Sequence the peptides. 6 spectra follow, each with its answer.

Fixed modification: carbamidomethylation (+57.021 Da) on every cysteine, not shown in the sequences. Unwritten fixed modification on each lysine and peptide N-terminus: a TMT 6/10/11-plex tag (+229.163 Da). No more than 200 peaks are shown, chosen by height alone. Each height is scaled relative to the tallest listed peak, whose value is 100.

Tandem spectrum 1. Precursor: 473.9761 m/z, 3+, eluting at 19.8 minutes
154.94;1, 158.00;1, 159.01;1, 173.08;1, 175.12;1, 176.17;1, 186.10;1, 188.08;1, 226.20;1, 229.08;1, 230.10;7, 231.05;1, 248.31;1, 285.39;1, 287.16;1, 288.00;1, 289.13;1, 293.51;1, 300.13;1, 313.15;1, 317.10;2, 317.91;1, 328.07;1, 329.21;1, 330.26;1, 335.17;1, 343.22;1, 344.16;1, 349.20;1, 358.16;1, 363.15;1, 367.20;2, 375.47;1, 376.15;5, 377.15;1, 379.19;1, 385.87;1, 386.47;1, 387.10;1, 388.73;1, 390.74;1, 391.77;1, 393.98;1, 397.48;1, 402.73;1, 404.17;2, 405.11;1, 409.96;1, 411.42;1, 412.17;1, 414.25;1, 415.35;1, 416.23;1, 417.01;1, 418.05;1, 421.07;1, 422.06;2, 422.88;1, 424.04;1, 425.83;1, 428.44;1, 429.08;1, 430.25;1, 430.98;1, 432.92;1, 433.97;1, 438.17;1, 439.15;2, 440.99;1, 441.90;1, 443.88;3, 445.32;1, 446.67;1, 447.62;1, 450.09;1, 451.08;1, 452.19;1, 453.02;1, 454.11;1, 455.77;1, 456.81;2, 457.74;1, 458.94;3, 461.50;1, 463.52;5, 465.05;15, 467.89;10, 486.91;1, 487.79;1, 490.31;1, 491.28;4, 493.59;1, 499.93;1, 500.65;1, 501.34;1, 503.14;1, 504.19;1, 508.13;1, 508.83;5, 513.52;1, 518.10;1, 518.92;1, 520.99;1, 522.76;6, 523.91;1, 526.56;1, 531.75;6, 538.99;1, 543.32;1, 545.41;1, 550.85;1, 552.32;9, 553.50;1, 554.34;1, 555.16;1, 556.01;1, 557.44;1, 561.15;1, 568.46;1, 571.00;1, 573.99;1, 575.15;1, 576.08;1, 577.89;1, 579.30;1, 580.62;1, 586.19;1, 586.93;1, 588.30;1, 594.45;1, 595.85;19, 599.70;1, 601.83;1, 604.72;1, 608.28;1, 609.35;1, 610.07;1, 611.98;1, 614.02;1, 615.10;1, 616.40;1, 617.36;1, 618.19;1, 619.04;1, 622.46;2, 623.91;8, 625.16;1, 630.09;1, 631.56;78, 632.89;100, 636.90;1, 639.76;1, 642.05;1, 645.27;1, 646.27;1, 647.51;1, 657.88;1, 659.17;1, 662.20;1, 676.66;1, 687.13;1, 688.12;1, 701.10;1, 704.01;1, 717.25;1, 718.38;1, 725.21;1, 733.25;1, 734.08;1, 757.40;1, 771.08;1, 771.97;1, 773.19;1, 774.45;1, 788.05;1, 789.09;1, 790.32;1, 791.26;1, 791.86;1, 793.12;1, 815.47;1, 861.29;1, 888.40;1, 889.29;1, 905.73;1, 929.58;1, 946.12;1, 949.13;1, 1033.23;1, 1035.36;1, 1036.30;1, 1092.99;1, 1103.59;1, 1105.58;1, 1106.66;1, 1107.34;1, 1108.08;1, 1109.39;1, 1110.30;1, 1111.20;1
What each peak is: 317.10 b1 | 367.20 y2 2+ | 465.05 y4 2+ | 467.89 precursor-H2O 3+ | 491.28 b3 | 508.83 y5 2+ | 522.76 b6 2+ | 552.32 y6 2+
Proposed peptide: SSSPVKK, probability 99%
Elemental formula: C55[13C]12H117N12[15N]3O17; Observed mass: 1418.906 Da

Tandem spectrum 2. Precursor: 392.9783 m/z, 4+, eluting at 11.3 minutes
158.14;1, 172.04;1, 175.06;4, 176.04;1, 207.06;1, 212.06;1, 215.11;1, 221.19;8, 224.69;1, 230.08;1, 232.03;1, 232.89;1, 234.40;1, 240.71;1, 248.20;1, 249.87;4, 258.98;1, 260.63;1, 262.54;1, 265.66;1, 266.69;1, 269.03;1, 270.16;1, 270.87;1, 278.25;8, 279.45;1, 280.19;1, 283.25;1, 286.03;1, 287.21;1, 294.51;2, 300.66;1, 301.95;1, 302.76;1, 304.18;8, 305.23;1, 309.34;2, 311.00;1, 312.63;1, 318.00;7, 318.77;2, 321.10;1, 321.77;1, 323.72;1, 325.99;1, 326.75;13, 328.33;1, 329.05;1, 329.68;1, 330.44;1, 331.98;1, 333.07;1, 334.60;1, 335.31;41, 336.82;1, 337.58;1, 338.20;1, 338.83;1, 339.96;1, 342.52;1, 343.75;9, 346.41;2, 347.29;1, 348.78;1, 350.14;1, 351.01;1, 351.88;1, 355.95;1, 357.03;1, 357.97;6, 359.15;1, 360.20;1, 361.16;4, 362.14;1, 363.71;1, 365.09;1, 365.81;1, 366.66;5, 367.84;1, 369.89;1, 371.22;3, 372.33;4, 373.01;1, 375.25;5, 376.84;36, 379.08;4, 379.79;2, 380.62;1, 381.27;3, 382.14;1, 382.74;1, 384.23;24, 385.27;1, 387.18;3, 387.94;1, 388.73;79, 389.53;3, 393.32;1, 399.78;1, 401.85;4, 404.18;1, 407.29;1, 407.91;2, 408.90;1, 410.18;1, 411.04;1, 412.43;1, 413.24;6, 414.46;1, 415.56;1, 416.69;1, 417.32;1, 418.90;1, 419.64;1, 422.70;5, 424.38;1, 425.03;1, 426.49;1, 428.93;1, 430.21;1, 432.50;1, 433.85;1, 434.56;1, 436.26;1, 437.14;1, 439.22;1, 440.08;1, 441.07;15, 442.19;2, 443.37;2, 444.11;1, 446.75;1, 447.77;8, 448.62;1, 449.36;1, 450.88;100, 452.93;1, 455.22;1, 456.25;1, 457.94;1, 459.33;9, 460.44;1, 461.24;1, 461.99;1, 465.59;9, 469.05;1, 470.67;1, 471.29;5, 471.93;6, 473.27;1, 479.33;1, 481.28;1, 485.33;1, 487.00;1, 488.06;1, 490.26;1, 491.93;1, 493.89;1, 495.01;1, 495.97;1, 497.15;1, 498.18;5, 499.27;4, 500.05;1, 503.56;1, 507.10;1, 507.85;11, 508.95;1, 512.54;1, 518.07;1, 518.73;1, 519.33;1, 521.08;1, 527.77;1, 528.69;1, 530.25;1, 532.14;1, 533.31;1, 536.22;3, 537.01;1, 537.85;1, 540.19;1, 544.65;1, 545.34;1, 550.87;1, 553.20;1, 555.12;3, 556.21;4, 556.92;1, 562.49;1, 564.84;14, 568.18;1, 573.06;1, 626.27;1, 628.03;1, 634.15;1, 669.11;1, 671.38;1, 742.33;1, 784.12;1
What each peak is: 175.06 y1 | 221.19 y3 2+ | 278.25 y5 2+ | 304.18 y2 | 335.31 y6 2+ | 343.75 b2 2+ | 388.73 precursor-H2O 4+ | 441.07 y3 | 442.19 y3 isotope | 450.88 b4 2+ | 465.59 b9 3+ | 498.18 y4 | 507.85 b5 2+ | 536.22 b6 2+ | 555.12 y5 | 564.84 b7 2+
Proposed peptide: KVVDNGGHER, probability 99%
Elemental formula: C61[13C]8H115N19[15N]2O20; Observed mass: 1567.884 Da

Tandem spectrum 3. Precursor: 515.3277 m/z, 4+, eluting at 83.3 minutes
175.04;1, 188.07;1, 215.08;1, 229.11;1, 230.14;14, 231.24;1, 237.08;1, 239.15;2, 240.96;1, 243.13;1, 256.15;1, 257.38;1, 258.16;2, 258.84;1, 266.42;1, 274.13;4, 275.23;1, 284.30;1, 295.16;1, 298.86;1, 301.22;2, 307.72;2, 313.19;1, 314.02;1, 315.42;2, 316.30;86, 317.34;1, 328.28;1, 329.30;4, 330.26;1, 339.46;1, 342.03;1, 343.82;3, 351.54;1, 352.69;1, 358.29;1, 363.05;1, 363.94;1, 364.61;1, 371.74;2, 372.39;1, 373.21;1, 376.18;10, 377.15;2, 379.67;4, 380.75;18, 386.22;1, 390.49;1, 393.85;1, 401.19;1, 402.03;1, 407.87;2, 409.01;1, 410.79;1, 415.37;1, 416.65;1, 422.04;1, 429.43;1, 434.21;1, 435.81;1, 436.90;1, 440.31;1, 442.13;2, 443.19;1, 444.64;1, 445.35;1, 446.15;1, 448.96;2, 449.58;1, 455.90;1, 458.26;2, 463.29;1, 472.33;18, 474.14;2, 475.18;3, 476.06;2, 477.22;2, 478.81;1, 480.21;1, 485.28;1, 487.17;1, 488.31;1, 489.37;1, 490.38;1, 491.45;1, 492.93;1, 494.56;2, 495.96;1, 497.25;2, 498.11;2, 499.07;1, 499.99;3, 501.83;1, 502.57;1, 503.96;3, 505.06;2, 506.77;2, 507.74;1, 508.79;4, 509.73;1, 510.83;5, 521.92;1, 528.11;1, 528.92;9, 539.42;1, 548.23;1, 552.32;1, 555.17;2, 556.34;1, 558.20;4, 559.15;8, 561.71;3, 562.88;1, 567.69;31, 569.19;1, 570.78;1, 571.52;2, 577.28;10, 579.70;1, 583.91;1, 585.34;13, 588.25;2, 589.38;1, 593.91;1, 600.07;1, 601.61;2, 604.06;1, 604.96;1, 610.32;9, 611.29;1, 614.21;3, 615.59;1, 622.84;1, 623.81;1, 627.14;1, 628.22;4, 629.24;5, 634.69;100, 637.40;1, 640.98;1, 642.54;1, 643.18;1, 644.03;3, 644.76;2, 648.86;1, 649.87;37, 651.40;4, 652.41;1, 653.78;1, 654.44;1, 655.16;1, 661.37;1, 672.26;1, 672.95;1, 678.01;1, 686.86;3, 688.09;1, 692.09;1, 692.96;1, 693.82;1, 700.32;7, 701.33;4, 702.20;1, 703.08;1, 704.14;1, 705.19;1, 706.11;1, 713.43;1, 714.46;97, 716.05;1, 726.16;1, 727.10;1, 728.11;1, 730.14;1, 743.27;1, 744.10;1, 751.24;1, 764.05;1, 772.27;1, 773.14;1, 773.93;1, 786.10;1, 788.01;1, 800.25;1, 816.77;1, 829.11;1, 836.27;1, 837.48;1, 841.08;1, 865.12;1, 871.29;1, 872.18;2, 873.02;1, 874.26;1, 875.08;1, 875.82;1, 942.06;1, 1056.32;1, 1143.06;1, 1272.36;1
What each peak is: 301.22 a1 | 316.30 y3 2+ | 329.30 b1 | 343.82 b2 2+ | 376.18 y1 | 377.15 y1 isotope | 380.75 y4 2+ | 472.33 b4 2+ | 510.83 precursor-H2O 4+ | 528.92 b5 2+ | 577.28 y10 3+ or b6-NH3 2+ | 585.34 b6 2+ | 649.87 b7 2+ | 686.86 y9 2+ | 714.46 b8 2+
Proposed peptide: VKQELLEEVRK, probability 99%
Elemental formula: C84[13C]12H167N20[15N]3O25; Observed mass: 2057.282 Da

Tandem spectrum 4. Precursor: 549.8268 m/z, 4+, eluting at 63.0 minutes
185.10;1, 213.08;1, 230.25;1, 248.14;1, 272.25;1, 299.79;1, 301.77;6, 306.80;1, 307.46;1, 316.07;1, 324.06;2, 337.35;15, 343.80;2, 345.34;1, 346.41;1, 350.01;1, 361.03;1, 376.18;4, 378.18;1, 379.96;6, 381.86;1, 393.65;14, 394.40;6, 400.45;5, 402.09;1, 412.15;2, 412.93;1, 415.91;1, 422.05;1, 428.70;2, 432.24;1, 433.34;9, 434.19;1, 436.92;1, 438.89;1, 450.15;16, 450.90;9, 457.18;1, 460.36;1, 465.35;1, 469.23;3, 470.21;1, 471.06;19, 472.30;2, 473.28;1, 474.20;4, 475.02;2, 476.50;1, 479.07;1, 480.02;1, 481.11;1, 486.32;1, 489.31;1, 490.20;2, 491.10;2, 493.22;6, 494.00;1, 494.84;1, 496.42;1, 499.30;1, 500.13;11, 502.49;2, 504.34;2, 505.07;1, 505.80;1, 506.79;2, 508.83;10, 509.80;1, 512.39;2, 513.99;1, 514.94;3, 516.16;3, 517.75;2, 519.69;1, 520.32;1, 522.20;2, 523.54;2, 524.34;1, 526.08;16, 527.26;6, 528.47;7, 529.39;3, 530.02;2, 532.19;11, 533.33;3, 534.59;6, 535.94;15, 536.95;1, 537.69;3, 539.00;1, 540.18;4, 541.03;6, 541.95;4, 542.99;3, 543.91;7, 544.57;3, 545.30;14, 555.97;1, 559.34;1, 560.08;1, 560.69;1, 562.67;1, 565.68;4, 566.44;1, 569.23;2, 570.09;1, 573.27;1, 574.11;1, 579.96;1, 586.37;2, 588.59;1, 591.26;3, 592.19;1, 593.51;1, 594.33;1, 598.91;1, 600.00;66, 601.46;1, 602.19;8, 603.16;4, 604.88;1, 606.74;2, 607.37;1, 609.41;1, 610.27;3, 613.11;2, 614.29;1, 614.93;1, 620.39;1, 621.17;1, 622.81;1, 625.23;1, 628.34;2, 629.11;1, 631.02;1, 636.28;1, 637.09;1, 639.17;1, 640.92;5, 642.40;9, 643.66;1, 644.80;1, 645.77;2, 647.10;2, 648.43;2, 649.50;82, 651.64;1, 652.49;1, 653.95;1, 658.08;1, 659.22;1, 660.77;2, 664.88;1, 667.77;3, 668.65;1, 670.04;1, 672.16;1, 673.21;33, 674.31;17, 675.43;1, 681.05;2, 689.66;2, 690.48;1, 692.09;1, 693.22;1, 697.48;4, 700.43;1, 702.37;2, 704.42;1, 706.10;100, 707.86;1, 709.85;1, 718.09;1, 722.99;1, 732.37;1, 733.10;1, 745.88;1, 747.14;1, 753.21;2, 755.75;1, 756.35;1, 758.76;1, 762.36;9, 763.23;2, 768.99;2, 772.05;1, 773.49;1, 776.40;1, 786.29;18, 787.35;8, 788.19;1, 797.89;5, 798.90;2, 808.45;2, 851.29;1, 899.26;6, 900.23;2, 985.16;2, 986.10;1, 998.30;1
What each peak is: 337.35 b4 2+ | 393.65 b5 2+ | 433.34 y9 3+ | 450.15 b6 2+ | 471.06 y10 3+ | 474.20 b2 | 475.02 b2 isotope | 500.13 b7 2+ | 508.83 y11 3+ | 526.08 y7 2+ | 532.19 y12 3+ | 545.30 precursor-H2O 4+ | 600.00 y8 2+ | 602.19 b3 | 603.16 b3 isotope | 642.40 b13 3+ | 649.50 y9 2+ | 673.21 b4 | 674.31 b4 isotope | 706.10 y10 2+ | 762.36 y11 2+ | 786.29 b5 | 787.35 b5 isotope | 797.89 y12 2+
Proposed peptide: MIQAILVFNNHGKPR, probability 99%
Elemental formula: C94[13C]8H168N26[15N]2O23S; Observed mass: 2195.278 Da

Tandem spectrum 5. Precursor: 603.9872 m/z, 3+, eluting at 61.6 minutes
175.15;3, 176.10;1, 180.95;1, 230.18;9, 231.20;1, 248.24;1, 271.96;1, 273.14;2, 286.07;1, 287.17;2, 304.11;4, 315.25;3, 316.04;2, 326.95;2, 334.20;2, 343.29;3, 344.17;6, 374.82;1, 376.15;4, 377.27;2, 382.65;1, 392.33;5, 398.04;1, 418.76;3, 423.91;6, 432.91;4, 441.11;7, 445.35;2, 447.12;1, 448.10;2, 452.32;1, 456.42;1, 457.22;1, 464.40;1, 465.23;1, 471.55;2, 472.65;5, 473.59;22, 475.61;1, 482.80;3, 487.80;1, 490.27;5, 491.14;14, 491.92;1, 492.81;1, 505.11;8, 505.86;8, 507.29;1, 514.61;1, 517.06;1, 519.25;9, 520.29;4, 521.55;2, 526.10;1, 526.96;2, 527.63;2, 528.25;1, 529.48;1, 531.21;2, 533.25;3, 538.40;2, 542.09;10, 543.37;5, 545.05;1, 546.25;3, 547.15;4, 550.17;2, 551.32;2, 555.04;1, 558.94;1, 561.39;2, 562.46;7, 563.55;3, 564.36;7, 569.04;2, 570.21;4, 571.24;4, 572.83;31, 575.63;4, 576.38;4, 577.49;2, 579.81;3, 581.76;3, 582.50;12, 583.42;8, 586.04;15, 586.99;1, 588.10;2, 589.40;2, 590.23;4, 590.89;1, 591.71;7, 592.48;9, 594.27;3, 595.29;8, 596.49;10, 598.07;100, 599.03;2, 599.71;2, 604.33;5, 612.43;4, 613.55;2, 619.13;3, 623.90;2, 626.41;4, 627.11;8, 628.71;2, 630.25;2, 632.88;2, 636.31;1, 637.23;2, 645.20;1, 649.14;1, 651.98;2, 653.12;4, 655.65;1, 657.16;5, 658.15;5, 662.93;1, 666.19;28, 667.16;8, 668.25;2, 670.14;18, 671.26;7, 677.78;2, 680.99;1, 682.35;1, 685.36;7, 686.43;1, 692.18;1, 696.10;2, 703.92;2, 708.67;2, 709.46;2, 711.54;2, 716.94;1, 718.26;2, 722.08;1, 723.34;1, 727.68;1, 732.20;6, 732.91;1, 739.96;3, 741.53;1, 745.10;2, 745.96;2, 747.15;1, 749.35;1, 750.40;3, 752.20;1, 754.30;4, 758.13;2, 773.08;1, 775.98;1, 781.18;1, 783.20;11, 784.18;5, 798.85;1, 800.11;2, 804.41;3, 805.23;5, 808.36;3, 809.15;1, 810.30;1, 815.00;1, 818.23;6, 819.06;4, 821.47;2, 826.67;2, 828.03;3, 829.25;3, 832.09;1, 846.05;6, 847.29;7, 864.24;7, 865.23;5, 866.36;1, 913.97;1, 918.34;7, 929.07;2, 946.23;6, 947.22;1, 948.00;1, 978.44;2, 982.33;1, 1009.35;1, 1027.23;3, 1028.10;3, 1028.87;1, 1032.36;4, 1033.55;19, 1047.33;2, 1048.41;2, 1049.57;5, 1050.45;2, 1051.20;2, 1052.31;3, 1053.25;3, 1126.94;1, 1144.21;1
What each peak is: 441.11 y3 | 473.59 y7 2+ | 491.14 a3 | 505.11 b7-H2O 2+ | 519.25 b3 | 520.29 b3 isotope | 542.09 y4 | 572.83 y9 2+ | 598.07 precursor-H2O 3+ | 666.19 b4 | 667.16 b4 isotope | 670.14 y5 | 671.26 y5 isotope | 783.20 y6 | 784.18 y6 isotope | 864.24 b6 | 865.23 b6 isotope | 946.23 y7 | 947.22 y7 isotope
Proposed peptide: AFAFPTYLQTHER, probability 99%
Elemental formula: C82[13C]4H125N20[15N]O22; Observed mass: 1808.940 Da

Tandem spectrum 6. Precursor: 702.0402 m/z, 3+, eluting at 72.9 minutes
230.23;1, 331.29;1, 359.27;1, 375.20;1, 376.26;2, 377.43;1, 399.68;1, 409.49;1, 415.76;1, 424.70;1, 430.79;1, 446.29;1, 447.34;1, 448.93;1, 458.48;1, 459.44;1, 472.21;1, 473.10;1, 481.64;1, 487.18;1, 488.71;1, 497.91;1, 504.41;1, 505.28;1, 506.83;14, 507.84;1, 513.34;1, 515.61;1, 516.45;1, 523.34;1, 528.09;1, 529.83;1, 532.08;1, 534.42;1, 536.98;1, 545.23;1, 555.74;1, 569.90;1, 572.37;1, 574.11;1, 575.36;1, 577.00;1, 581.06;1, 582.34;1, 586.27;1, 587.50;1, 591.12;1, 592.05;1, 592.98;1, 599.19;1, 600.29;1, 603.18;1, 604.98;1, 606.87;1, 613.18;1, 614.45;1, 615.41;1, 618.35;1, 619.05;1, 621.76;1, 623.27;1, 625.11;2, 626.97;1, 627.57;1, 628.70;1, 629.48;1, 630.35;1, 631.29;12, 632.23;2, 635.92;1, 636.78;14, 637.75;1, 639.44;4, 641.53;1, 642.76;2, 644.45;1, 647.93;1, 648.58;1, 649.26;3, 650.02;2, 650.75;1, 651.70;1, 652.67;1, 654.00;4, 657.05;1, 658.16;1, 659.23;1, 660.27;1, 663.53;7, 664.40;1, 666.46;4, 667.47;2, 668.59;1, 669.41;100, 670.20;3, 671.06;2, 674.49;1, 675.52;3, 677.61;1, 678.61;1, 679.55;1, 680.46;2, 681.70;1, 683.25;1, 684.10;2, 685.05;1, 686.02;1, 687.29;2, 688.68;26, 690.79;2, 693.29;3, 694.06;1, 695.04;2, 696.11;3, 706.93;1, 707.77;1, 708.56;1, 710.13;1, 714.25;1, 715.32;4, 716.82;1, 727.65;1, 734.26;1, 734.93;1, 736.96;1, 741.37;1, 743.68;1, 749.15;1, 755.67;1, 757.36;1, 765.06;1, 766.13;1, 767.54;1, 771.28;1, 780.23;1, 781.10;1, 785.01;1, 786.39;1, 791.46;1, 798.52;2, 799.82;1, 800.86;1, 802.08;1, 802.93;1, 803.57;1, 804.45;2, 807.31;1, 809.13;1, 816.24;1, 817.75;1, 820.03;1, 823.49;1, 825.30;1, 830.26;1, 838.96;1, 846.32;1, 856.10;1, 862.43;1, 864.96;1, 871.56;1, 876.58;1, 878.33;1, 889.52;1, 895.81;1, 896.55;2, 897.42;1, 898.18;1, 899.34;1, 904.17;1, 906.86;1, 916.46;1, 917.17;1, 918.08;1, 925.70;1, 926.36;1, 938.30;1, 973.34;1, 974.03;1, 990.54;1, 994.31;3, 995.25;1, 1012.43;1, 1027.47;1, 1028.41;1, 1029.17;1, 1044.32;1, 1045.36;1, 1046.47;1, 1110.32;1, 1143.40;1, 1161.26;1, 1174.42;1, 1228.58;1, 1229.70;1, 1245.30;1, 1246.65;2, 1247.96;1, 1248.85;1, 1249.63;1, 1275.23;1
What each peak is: 376.26 y1 | 377.43 y1 isotope | 506.83 b5-H3PO4 2+ | 631.29 y4 | 632.23 y4 isotope | 654.00 b7 2+ | 669.41 precursor-H3PO4 3+ | 688.68 b8-H3PO4 2+ | 696.11 precursor-H2O 3+ | 798.52 y5 | 994.31 y7 | 995.25 y7 isotope
Proposed peptide: NEKLS[+79.9663]PVS[+79.9663]PSAK, probability 85%
Elemental formula: C78[13C]12H155N18[15N]3O31P2; Observed mass: 2103.099 Da

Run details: organism=Mus musculus. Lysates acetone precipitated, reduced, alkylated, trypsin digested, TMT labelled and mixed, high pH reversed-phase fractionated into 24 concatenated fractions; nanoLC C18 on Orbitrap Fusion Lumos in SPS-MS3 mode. The peptides result from digestion with trypsin. Peptides were fragmented with CID. MS2 resolution: low (0.5 m/z tolerance).